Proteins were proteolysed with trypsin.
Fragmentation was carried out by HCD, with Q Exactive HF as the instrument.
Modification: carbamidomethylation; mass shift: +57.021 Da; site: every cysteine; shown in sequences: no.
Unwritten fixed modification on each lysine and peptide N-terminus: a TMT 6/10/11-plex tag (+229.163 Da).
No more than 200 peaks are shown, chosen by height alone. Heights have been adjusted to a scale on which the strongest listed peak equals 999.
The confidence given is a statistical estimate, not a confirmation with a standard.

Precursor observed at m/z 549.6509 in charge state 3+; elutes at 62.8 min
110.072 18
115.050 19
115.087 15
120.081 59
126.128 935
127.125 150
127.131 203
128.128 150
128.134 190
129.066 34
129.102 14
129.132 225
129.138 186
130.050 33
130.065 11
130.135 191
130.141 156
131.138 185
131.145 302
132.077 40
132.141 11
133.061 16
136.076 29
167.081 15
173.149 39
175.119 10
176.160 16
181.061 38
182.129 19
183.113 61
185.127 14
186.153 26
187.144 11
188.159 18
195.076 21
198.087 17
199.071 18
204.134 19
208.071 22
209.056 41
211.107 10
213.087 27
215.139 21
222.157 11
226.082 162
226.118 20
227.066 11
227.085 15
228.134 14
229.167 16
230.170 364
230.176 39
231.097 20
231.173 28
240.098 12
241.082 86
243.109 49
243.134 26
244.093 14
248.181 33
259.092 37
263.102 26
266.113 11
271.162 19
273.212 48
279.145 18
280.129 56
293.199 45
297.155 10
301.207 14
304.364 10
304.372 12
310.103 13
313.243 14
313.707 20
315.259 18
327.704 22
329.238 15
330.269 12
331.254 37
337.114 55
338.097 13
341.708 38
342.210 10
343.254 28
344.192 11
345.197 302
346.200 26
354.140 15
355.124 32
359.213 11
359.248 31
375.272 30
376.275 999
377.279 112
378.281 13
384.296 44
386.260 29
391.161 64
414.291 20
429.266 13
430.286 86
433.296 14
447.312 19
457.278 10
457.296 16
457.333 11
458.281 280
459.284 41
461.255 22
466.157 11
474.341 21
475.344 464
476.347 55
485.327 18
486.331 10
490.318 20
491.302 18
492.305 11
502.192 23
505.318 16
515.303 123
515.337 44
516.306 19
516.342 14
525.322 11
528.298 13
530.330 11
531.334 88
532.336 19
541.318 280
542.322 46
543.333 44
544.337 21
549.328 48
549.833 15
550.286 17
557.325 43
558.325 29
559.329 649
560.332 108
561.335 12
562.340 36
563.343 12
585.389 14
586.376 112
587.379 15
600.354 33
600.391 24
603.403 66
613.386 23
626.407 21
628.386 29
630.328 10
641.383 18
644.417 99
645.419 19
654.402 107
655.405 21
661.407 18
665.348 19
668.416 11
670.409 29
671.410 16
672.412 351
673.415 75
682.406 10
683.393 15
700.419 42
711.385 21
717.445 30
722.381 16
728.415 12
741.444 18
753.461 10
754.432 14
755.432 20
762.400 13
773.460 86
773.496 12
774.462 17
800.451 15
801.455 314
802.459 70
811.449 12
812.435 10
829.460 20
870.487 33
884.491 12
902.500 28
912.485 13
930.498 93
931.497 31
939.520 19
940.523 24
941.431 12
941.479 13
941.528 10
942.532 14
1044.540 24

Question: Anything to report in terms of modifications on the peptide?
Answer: Nope.

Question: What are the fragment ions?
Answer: y1 at 376.28, y2 at 475.34, y3 at 603.40, y4 at 717.45, b1 at 345.20, b2 at 458.28, b3 at 559.33, b4 at 672.41, b5 at 801.46, b6 at 930.50, b7 at 1044.54, y1-NH3 at 359.25, y2-H2O at 457.33, y3-H2O at 585.39, y3-NH3 at 586.38, y4-NH3 at 700.42, y5-NH3 at 829.46, b3-H2O at 541.32, b4-H2O at 654.40, b6-H2O at 912.49, a2 at 430.29, a3 at 531.33, a4 at 644.42, a5 at 773.46, a6 at 902.50, int LT-CO at 187.14, int LT at 215.14, int EN-H2O at 226.08, int QV at 228.13, int EE-CO at 231.10, int EE-H2O at 241.08, int NQ at 243.11, int LE at 243.13, int EN at 244.09, int EE at 259.09, tag ion at 230.17, reporter ion at 126.13, reporter ion at 127.13, reporter ion at 127.13, reporter ion at 128.13, reporter ion at 128.13, reporter ion at 129.13, reporter ion at 129.14, reporter ion at 130.14, reporter ion at 130.14, reporter ion at 131.14, reporter ion at 131.15, reporter ion isotope at 132.14, int EN-H2O isotope at 227.09, tag ion isotope at 231.17, b1 isotope at 346.20, y1 isotope at 377.28, y1 2nd isotope at 378.28, b2 isotope at 459.28, y2 isotope at 476.35, a3 isotope at 532.34, b3-H2O isotope at 542.32, b3 isotope at 560.33, b3 2nd isotope at 561.34, y3-NH3 isotope at 587.38, a4 isotope at 645.42, b4-H2O isotope at 655.41, b4 isotope at 673.42, a5 isotope at 774.46, b5 isotope at 802.46, b6 isotope at 931.50

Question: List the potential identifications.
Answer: DLTLEENQVK (secure)